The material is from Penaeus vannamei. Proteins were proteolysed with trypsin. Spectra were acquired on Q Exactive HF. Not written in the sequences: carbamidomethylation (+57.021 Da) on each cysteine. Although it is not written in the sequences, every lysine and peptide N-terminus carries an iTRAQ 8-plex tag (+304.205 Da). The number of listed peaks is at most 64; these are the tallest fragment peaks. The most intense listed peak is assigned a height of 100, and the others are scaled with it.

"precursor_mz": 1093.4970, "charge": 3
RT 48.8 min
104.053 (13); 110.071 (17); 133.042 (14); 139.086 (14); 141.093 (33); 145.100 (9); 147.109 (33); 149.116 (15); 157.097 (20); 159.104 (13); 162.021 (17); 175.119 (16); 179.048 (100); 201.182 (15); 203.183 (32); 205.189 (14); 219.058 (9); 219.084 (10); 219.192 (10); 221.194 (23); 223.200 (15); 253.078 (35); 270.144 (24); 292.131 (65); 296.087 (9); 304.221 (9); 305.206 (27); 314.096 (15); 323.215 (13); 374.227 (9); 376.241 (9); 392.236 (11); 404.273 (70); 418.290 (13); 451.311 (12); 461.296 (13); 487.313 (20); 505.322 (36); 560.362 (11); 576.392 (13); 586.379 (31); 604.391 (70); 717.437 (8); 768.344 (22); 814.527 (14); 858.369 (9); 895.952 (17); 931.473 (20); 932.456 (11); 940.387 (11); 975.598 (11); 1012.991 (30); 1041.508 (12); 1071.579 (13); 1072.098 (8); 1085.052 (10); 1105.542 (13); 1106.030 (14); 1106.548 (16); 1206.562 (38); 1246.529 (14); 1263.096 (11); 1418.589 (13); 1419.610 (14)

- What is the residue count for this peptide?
  Length: 26 residues.

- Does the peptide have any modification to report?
  No modifications to list.

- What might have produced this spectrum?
  VTVPIVSDDECRDAYGQSDIEDSMIC (99%)

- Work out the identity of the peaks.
  179.048 [y1+] | 292.131 [y2+] | 404.273 [b1+] | 505.322 [b2+] | 604.391 [b3+] | 814.527 [b5+] | 895.952 [b13++] | 931.473 [b14++] | 1012.991 [b15++] | 1041.508 [b16++] | 1105.542 [b17++] | 1206.562 [b19++] | 1263.096 [b20++] | 487.313 [b2-H2O+] | 586.379 [b3-H2O+] | 576.392 [a3+] | 104.053 [immonium M] | 133.042 [immonium C(cam)]